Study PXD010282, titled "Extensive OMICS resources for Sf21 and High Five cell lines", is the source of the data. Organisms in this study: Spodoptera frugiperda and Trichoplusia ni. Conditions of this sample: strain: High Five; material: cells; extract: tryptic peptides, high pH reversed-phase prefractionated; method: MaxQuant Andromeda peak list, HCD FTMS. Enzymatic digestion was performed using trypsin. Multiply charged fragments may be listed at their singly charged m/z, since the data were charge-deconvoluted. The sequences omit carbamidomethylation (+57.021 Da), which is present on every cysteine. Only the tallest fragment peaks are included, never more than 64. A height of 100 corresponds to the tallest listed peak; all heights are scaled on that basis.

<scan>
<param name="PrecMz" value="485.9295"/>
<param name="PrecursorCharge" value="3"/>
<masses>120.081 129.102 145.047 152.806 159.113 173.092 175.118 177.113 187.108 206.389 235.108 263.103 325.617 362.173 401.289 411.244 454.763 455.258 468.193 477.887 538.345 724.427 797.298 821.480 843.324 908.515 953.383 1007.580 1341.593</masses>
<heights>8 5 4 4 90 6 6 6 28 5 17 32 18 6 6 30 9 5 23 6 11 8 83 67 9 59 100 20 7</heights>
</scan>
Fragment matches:
F immonium: 120.081
a2: 159.113
y1: 175.118
b2: 187.108
internal DF-28: 235.108
internal DF: 263.103
internal VDF: 362.173
y3: 401.289
y6^2+: 411.244
y7^2+: 454.763
y4: 538.345
y5: 724.427
y6: 821.480
y7: 908.515
y8: 1007.580
What it could be: {"SVDFVSPWHLLR": "99%"}
Molecular formula: C69H102N18O17
Theoretical neutral mass: 1454.7670 Da
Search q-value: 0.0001
From protein: Major facilitator superfamily domain-containing protein 10 isoform X2 (LOC113491874, A0A7E5V9A0)
Position in protein: 269-280
Protein's organism: Trichoplusia ni
Observed mass: 1454.767 Da
Stretches of unproven order: S1-V2, D3-F4